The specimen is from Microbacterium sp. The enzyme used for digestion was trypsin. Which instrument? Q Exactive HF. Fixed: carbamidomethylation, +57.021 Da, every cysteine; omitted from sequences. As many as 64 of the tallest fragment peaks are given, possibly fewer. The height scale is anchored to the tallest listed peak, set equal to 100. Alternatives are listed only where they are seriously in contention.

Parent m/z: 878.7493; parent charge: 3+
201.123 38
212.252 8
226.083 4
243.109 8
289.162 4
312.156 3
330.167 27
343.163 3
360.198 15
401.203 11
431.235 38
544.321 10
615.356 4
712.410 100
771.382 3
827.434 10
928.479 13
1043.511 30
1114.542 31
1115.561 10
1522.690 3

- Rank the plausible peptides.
  1. TVEAPSGTTTGFENQADTDPAIAANR | firm

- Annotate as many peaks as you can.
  {"289.162": "y2+", "360.198": "y3+", "431.235": "y4+", "544.321": "y5+", "615.356": "y6+", "712.410": "y7+", "827.434": "y8+", "928.479": "y9+", "1043.511": "y10+", "1114.542": "y11+", "201.123": "b2+", "330.167": "b3+", "401.203": "b4+", "312.156": "b3-H2O+", "243.109": "internal NQ", "343.163": "internal PSGT"}

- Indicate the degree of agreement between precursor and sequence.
  The error is +2.1 ppm relative to the theoretical m/z of 878.7474.

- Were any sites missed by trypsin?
  No.

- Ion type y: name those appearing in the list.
  y2, y3, y4, y5, y6, y7, y8, y9, y10 and y11.